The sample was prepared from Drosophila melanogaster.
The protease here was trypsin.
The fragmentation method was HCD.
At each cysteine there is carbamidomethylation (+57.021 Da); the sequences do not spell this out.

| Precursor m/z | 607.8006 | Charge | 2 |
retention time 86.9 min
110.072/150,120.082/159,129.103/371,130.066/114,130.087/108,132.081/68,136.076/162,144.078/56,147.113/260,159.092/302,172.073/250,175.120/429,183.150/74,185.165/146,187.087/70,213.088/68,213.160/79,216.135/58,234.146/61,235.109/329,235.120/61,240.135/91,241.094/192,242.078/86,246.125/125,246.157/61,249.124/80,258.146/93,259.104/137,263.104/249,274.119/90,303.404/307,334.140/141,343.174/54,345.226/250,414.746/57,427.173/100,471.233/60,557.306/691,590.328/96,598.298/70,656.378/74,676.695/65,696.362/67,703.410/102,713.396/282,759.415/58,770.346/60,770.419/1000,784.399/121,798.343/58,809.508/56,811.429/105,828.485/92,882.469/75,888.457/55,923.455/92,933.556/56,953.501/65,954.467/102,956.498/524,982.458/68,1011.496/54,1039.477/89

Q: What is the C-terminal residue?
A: Arginine, symbol R.

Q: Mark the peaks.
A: 175.120: y1 +R, 246.157: y2 +A, 345.226: y3 +V, 557.306: y5 +PD, 656.378: y6 +V, 713.396: y7 +G, 770.419: y8 +G, 956.498: y9 +W, 172.073: b2 +NG, 259.104: b3 +S, 241.094: b3-H2O, 242.078: b3-NH3, 427.173: b4-H2O, 144.078: a2, 213.088: internal-PD, 246.125: internal-SW-CO, 274.119: internal-SW, 159.092: immonium W

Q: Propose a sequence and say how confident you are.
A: NGSWGGVPDVAR
How sure: 0.99

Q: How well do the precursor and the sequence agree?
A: Expected m/z 607.7993; deviation +2.2 ppm.

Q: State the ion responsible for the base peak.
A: The ion y8 gives the peak at m/z 770.419; it corresponds to the last 8 residues (GGVPDVAR), charge 1+.

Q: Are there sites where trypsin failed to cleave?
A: It has none.